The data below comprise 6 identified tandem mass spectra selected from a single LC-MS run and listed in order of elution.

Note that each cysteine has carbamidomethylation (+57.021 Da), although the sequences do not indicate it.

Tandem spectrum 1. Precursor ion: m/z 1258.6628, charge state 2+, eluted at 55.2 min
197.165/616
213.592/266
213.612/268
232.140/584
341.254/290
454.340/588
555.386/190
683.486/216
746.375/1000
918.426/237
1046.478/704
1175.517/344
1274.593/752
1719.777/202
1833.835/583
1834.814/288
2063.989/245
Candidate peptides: {"KVIITKDETTIVEGAGDSGQIEGR": "90%"}
Bonds covered: 10 of 23
Labelled peaks: 746.375 -> y_7, 1274.593 -> y_13, 1046.478 -> y_11, 454.340 -> b_4, 232.140 -> y_2, 1833.835 -> y_18, 1175.517 -> y_12, 341.254 -> b_3, 918.426 -> y_9, 683.486 -> b_6, 555.386 -> b_5

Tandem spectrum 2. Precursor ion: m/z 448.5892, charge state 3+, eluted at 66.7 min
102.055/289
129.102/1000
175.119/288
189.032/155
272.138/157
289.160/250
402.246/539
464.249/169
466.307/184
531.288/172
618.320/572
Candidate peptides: {"EIKIEISELNR": "95%"}
Bonds covered: 5 of 10 | Protein match: Keratin, type II cytoskeletal 2 epidermal (KRT2, P35908)
Labelled peaks: 618.320 -> y_5, 402.246 -> y_3, 102.055 -> a_1, 175.119 -> y_1, 289.160 -> y_2, 466.307 -> b_4-H2O, 531.288 -> y_4, 272.138 -> y_2-NH3

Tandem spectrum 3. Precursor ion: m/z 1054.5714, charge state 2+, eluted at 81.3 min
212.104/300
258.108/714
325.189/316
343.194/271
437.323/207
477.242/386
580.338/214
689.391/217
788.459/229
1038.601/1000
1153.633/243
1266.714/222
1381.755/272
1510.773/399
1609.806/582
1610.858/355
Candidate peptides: {"EAGIKVEDIDHIVLVGGSTR": "90%"}
Bonds covered: 9 of 19
Labelled peaks: 1038.601 -> y_10, 258.108 -> b_3, 1510.773 -> y_14, 477.242 -> y_5, 1381.755 -> y_13, 1153.633 -> y_11, 788.459 -> y_8, 1266.714 -> y_12, 689.391 -> y_7, 580.338 -> b_6-H2O

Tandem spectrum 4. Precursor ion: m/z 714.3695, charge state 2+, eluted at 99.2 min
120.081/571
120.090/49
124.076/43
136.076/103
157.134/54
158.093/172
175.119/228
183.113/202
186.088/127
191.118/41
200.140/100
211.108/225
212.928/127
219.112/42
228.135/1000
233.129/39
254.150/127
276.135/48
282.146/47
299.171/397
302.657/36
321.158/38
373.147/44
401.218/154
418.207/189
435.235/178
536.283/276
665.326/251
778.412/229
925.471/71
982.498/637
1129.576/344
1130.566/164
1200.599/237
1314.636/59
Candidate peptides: {"INAFGFIETPYR": "99%"}
Bonds covered: 10 of 11 | Protein match: DNA-directed RNA polymerase subunit beta (rpoB, A0A2T7WJE0)
Labelled peaks: 228.135 -> b_2, 982.498 -> y_8, 120.081 -> imm F, 299.171 -> b_3, 1129.576 -> y_9, 536.283 -> y_4, 665.326 -> y_5, 1200.599 -> y_10, 778.412 -> y_6, 175.119 -> y_1, 211.108 -> b_2-NH3, 418.207 -> y_3-NH3, 435.235 -> y_3, 158.093 -> y_1-NH3, 186.088 -> int NA, 136.076 -> imm Y, 200.140 -> a_2, 925.471 -> y_7, 1314.636 -> y_11, 276.135 -> int AFG, 282.146 -> b_3-NH3, 219.112 -> int AF, 191.118 -> int AF-CO, 321.158 -> y_2-NH3

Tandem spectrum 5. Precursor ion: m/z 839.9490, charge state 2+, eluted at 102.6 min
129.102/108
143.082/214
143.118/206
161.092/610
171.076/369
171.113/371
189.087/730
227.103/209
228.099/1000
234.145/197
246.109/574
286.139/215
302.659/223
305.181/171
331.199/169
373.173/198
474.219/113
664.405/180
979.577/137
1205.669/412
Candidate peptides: {"TSGLDPETTLFIVASK": "90%"}
Bonds covered: 7 of 15
Labelled peaks: 228.099 -> b_3-H2O, 189.087 -> b_2, 161.092 -> a_2, 246.109 -> b_3, 1205.669 -> y_11, 171.113 -> int GL, 171.076 -> b_2-H2O, 286.139 -> int GLD, 227.103 -> int PE, 143.118 -> int GL-CO, 373.173 -> int SGLD, 234.145 -> y_2, 664.405 -> y_6, 305.181 -> y_3, 979.577 -> y_9, 474.219 -> b_5, 129.102 -> y_1-H2O

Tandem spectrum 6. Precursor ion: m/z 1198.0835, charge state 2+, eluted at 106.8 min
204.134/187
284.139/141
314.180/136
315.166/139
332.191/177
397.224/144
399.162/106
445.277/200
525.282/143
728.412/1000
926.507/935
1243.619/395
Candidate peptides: {"AEGTNGSQFFITTDPTPWLQGK": "90%"}
Bonds covered: 6 of 21 | Protein match: Peptidyl-prolyl cis-trans isomerase (DC432_03995, A0A2T7WUV7)
Labelled peaks: 728.412 -> y_6, 926.507 -> y_8, 1243.619 -> y_11, 445.277 -> y_4, 204.134 -> y_2, 332.191 -> y_3, 397.224 -> int PWL, 525.282 -> int PWLQ, 284.139 -> int PW, 315.166 -> y_3-NH3, 314.180 -> y_3-H2O

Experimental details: Derived from Microbacterium sp. LEw-1055. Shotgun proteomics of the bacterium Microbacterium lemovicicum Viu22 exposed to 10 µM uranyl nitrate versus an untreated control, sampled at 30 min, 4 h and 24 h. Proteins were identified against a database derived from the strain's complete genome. Sample details: strain: Viu22. The protease used was trypsin. The mass spectrometer used for acquisition was Q Exactive HF.